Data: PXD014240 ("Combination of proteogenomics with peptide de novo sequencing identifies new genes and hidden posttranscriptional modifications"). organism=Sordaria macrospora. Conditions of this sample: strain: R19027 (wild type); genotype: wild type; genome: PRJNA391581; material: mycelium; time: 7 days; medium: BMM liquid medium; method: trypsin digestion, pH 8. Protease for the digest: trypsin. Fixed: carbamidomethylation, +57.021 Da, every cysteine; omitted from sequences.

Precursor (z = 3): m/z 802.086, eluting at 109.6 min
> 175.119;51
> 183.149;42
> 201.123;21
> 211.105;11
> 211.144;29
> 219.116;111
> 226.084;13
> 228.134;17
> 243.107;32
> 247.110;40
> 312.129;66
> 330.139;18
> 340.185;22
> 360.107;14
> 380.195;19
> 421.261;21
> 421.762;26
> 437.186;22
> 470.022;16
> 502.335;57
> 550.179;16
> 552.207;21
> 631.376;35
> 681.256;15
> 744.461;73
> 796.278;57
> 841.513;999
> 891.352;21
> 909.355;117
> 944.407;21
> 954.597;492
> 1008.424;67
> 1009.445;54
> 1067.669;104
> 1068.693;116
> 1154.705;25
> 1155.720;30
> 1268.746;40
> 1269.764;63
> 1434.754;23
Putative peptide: M[Oxidation]VW[Trp->Kynurenin]DEDLVQNSILPLETLIR (confidence 0.90)
Modified residues: oxidation on M1 and oxidation to kynurenine on W3
Calculated mass: 2403.2356 Da
Share of listed intensity explained: 87%
Bond coverage: 16 of 19
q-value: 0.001
Protein match: Phosphatidylserine decarboxylase proenzyme 2 (PSD2, A0A8S9A5E1)
Protein positions: 980-999
Order taken from the database: M1-V2, T17-I19
Assigned peaks:
- 175.119: y1
- 183.149: int(LP-CO)
- 201.123: int(SI)
- 211.144: int(LP)
- 219.116: a2
- 228.134: int(VQ)
- 243.107: int(QN)
- 247.110: b2
- 312.129: int(QNS-H2O)
- 330.139: int(QNS)
- 340.185: int(PLE)
- 421.261: y7^2
- 437.186: b3
- 502.335: y4
- 550.179: int(W[Trp->Kynurenin]DED)
- 552.207: b4
- 631.376: y5
- 681.256: b5
- 744.461: y6
- 796.278: b6
- 841.513: y7
- 891.352: b7-H2O
- 909.355: b7
- 954.597: y8
- 1008.424: b8
- 1067.669: y9
- 1154.705: y10
- 1268.746: y11